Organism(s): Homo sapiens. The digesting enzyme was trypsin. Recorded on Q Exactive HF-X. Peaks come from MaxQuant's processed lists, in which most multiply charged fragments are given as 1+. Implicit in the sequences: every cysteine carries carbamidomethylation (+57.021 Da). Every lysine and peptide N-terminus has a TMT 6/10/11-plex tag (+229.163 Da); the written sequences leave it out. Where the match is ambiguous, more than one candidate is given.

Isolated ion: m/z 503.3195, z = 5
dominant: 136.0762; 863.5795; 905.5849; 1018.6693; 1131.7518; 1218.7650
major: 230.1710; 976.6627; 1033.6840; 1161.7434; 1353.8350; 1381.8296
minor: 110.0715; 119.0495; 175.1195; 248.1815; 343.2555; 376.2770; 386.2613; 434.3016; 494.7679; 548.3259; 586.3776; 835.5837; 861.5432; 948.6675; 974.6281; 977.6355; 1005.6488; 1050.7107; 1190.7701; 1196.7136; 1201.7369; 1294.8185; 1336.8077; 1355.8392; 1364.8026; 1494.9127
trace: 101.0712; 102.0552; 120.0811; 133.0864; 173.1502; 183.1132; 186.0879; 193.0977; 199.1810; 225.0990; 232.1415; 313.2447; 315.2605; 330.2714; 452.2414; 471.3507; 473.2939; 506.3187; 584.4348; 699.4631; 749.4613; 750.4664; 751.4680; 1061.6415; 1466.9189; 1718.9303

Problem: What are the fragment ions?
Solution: [(376.28, "y1 +K"), (548.33, "y3 +DG"), (905.58, "y4 +K"), (1018.67, "y5 +I"), (1131.75, "y6 +L"), (1294.82, "y7 +Y"), (343.26, "b1 +I"), (506.32, "b2 +Y"), (863.58, "b3 +K"), (976.66, "b4 +I"), (1033.68, "b5 +G"), (1161.74, "b6 +Q"), (1218.77, "b7 +G"), (1381.83, "b8 +Y"), (1494.91, "b9 +L"), (1201.74, "b7-NH3"), (1364.80, "b8-NH3"), (315.26, "a1"), (835.58, "a3"), (948.67, "a4"), (1190.77, "a7"), (1353.84, "a8"), (1466.92, "a9"), (186.09, "internal-GQ"), (471.35, "internal-KI"), (473.29, "internal-KD"), (584.43, "internal-LIK"), (586.38, "internal-IKD"), (699.46, "internal-LIKD"), (101.07, "imm(Q)"), (136.08, "imm(Y)"), (230.17, "intact tag")]

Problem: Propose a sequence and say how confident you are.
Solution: IYKIGQGYLIKDGK
Reliability: 99%